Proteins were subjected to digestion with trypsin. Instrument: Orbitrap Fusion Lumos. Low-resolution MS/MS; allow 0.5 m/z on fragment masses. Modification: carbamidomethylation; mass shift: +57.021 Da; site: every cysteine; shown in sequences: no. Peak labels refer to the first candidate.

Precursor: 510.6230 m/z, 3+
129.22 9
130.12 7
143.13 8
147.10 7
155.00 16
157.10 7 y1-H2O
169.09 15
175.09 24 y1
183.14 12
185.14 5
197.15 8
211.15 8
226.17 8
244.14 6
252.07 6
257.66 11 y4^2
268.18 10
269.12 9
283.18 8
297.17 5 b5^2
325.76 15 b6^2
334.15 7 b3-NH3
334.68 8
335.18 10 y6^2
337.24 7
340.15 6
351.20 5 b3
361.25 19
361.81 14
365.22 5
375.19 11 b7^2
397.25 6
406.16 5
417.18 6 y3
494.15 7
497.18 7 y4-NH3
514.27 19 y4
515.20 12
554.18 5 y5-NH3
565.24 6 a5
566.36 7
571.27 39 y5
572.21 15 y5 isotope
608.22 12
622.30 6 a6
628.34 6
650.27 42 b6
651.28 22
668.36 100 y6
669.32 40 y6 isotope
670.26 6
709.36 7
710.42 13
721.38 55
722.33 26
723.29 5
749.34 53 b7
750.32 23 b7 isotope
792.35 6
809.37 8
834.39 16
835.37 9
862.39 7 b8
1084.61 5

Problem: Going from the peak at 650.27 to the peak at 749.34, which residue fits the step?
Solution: A difference of 99.07 is observed; it matches valine (V), residue mass 99.07.

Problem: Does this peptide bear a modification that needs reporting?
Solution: The answer is no.

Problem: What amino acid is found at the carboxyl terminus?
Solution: Arginine (R).

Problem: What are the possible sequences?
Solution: GHREIGVIPGPLER
Est. probability: 0.99

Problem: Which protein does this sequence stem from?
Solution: HTH-type transcriptional repressor PurR (purR, P0ACP8), residues 177 to 190.

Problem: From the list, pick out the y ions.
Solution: y1, y3, y4, y5 and y6.

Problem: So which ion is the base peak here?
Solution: Ion: y6. m/z: 668.36. Corresponds to the last 6 residues (PGPLER), charge 1+.

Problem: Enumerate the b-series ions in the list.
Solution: b3, b5, b6, b7 and b8.